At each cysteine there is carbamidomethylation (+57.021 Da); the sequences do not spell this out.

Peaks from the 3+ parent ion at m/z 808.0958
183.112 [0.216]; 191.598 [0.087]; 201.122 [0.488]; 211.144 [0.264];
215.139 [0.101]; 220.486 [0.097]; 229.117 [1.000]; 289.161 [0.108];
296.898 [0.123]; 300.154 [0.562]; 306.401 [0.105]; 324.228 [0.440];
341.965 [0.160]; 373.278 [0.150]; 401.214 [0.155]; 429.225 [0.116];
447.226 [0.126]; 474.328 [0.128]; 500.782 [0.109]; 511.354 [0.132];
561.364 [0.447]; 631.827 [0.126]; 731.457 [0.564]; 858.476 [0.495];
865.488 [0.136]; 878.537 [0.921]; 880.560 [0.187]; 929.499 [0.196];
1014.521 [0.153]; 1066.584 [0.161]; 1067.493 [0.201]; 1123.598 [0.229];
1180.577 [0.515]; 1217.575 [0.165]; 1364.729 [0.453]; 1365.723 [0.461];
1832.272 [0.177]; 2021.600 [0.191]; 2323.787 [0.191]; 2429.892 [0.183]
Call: IDAFLM(ox)THLGTDNVFGISTLLK
Match confidence: strong
Mods: oxidation on M6
Elemental formula: C110H176N26O33S
Mass error: +1.7 ppm
Share of listed intensity explained: 54%
Backbone bonds with an ion: 10 of 21
Protein match: Microtubule-associated protein futsch,Electromotor neuron-associated protein 2 (MEDL_48354, A0A8S3TQ29)
Residues: 282-303
Protein's organism: Mytilus edulis
Observed mass: 2421.266 Da
Residues whose order the peaks leave open: I1-D2, L5-M6, T7-L9, G10-V14, G16-I17, L20-K22
Explained peaks:
* 229.117 = b2
* 878.537 = y8
* 731.457 = y7
* 300.154 = b3
* 858.476 = y16(2+)
* 201.122 = a2
* 1365.723 = y13 iso1
* 1364.729 = y13
* 561.364 = y5
* 373.278 = y3
* 474.328 = y4
* 447.226 = b4
* 215.139 = int TL

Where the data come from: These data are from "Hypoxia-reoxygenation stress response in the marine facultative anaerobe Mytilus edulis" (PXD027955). The sample was taken from Mytilus edulis. Experimental condition: material: digestive gland mitochondria; extract: phosphoprotein enrichment; treatment: normoxic control. The proteins underwent trypsin digestion. The experiment used Q Exactive as its mass spectrometer.